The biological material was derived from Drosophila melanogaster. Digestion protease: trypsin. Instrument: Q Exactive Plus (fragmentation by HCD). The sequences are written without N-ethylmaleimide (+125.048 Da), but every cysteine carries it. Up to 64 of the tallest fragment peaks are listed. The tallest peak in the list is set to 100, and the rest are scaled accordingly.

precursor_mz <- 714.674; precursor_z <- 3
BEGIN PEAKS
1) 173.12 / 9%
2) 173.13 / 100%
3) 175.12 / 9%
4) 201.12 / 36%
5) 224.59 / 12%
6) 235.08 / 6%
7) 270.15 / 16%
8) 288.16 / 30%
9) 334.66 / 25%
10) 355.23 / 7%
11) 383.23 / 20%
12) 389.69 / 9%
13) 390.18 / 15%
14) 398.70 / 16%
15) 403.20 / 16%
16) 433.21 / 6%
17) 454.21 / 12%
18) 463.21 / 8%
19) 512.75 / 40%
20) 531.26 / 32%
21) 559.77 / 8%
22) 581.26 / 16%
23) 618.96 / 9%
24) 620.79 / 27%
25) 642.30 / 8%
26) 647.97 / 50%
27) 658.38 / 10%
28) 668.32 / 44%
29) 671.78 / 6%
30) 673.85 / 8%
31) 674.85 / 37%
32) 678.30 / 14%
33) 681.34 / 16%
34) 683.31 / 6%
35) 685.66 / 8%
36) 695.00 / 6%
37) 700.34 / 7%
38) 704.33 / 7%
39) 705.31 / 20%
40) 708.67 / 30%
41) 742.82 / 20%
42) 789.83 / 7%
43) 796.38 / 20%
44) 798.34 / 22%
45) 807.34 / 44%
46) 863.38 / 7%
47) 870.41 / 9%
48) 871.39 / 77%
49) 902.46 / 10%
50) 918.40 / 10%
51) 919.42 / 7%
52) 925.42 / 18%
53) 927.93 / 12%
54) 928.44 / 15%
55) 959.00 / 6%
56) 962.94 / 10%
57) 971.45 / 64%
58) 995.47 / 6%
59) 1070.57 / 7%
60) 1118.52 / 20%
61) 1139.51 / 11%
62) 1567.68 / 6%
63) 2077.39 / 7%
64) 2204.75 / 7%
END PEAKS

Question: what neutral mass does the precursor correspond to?
From (m/z − 1.00728) × 3 we get 2141.000 Da.

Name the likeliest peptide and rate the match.
SISLKEEDTDVEQHQNNR, confident

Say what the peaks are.
175.12,y1
403.20,y3
531.26,y4
668.32,y5
334.66,y5 2+
796.38,y6
398.70,y6 2+
925.42,y7
463.21,y7 2+
512.75,y8 2+
1139.51,y9
620.79,y10 2+
678.30,y11 2+
742.82,y12 2+
807.34,y13 2+
871.39,y14 2+
927.93,y15 2+
618.96,y15 3+
971.45,y16 2+
647.97,y16 3+
685.66,y17 3+
201.12,b2
288.16,b3
658.38,b6
1118.52,b10
559.77,b10 2+
870.41,b15 2+
390.18,y6-NH3 2+
454.21,y7-H2O 2+
798.34,y13-H2O 2+
919.42,y15-NH3 2+
962.94,y16-NH3 2+
270.15,b3-H2O
383.23,b4-H2O
173.13,a2
708.67,parent-H2O 3+
928.44,y15 2+ isotope